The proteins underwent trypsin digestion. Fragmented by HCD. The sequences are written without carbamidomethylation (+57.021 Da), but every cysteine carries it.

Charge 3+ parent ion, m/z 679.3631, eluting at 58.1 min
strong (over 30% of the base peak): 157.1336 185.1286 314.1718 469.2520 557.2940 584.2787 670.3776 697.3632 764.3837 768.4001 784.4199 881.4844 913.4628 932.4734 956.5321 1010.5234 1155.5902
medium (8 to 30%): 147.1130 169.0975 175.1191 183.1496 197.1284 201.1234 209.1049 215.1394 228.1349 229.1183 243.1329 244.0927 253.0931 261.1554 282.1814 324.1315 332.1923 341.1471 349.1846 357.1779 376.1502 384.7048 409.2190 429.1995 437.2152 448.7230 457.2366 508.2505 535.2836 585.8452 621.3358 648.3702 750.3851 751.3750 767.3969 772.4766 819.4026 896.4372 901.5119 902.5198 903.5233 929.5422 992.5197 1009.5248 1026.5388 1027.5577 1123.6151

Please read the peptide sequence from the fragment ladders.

Precursor: m/z 679.3631; charge: 3+; neutral mass: 2035.067 Da.

Here is the y series, read from the C-terminus and starting from water plus a proton (19.018):
y1 147.1130: +128.0952 = K
y2 261.1554: +114.0424 = N
y3 332.1923: +71.0369 = A
y4 469.2520: +137.0597 = H
y5 584.2787: +115.0267 = D
y6 697.3632: +113.0845 = L/I
y7 768.4001: +71.0369 = A
y8 881.4844: +113.0843 = L/I
y9 1010.5234: +129.0390 = E
y10 1123.6151: +113.0917 = L/I
From the final y ion to the full peptide (MH+): 912.46 = an unread stretch

b ions, from the N-terminus, starting at a proton (1.007):
b? 557.2940: +556.2867 = an unread stretch
b? 670.3776: +113.0836 = L/I
b? 784.4199: +114.0423 = N
b? 913.4628: +129.0429 = E
b? 1026.5388: +113.0760 = L/I
b? 1155.5902: +129.0514 = E

Result: [556.2867]LNELELALDHANK, incomplete where a mass is shown. Each L may be isoleucine.

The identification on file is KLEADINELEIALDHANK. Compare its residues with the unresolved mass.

556.2867 = KLEAD (calculated 556.286)
Peptide mass: 2035.059 Da (calculated).

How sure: confident, 99%
Peak annotations:
* 147.1130 = y1
* 261.1554 = y2
* 332.1923 = y3
* 469.2520 = y4
* 584.2787 = y5
* 697.3632 = y6
* 349.1846 = y6++
* 768.4001 = y7
* 384.7048 = y7++
* 881.4844 = y8
* 1010.5234 = y9
* 1123.6151 = y10
* 557.2940 = b5
* 670.3776 = b6
* 784.4199 = b7
* 913.4628 = b8
* 457.2366 = b8++
* 1026.5388 = b9
* 1155.5902 = b10
* 750.3851 = y7-H2O
* 751.3750 = y7-NH3
* 992.5197 = y9-H2O
* 767.3969 = b7-NH3
* 896.4372 = b8-NH3
* 448.7230 = b8-NH3++
* 1009.5248 = b9-NH3
* 157.1336 = IA-CO internal
* 185.1286 = IA internal
* 201.1234 = DI-CO internal
* 209.1049 = HA internal
* 215.1394 = LE-CO internal
* 228.1349 = IN internal
* 229.1183 = DI internal
* 243.1329 = LE internal
* 244.0927 = NE internal
* 253.0931 = DH internal
* 314.1718 = LEA internal
* 324.1315 = DHA internal
* 357.1779 = INE internal
* 429.1995 = LEAD internal
* 437.2152 = ALDH internal